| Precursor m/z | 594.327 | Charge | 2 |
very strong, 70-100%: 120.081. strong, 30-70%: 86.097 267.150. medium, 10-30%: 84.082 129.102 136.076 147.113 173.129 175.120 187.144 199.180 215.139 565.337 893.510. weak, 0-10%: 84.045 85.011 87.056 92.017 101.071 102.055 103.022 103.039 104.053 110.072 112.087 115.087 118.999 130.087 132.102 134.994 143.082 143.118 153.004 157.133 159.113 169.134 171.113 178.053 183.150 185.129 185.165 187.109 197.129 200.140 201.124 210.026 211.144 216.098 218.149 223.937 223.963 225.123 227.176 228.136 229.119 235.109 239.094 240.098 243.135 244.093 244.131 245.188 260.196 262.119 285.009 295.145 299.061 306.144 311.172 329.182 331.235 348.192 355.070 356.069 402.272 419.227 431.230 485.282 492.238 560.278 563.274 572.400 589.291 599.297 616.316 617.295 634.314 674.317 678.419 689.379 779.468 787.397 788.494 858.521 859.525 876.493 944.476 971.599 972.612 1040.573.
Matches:
* FFNTLYAALK (0.99)
Chemical formula: C59H86N12O14 | Protein's organism: Saccharomyces cerevisiae | Neutral mass: 1186.639 Da
Peak identities:
| m/z | ion |
|---|---|
| 147.113 | y1 |
| 260.196 | y2 |
| 331.235 | y3 |
| 402.272 | y4 |
| 565.337 | y5 |
| 678.419 | y6 |
| 779.468 | y7 |
| 893.510 | y8 |
| 1040.573 | y9 |
| 295.145 | b2 |
| 129.102 | y1-H2O |
| 130.087 | y1-NH3 |
| 267.150 | a2 |
| 115.087 | AA-CO internal |
| 143.082 | AA internal |
| 157.133 | AL-CO internal |
| 185.129 | AL internal |
| 187.144 | TL-CO internal |
| 197.129 | TL-H2O internal |
| 215.139 | TL internal |
| 216.098 | NT internal |
| 235.109 | YA internal |
| 262.119 | FN internal |
| 306.144 | YAA internal |
| 311.172 | NTL-H2O internal |
| 329.182 | NTL internal |
| 348.192 | LYA internal |
| 419.227 | LYAA internal |
| 84.082 | imm(K-NH3) |
| 86.097 | imm(L/I) |
| 87.056 | imm(N) |
| 120.081 | imm(F) |
| 136.076 | imm(Y) |

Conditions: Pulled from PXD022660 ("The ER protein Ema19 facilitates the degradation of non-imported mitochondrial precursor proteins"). Organisms in this study: Chlamydomonas reinhardtii and Saccharomyces cerevisiae. Proteins were digested with trypsin. Instrument: Q Exactive HF. Fragments with a clear isotope pattern were recalculated as singly charged ions.